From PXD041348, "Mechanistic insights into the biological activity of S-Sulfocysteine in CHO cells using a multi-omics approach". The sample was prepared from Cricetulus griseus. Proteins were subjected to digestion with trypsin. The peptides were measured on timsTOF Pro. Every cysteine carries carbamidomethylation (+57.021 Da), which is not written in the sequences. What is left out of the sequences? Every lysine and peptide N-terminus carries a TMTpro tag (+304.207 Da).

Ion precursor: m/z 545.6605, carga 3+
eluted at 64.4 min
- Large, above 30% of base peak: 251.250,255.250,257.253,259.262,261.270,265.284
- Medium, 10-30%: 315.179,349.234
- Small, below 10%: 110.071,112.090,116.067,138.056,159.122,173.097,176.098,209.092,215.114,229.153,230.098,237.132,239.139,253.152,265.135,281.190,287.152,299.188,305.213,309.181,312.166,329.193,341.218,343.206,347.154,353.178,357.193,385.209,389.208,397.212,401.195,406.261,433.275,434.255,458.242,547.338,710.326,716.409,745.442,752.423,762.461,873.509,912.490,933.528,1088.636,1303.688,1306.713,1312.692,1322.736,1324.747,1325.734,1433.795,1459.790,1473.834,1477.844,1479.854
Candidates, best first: {"ELPTKEPGR": 0.90}
Chemical formula: C60[13C]14H125N15[15N]4O21; Monoisotopic mass: 1633.9649 Da; Precursor mass error: -3.2 ppm; Backbone bonds with an ion: 5 of 8; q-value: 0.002; Precursor neutral mass: 1633.960 Da
Assignments:
y3 329.19
b2 547.34
b1 434.26
y3-NH3 312.17
y7 1088.64
a1 406.26
y5-NH3 873.51
b4 745.44
y4 458.24
whole tag 305.21
y2-NH3 215.11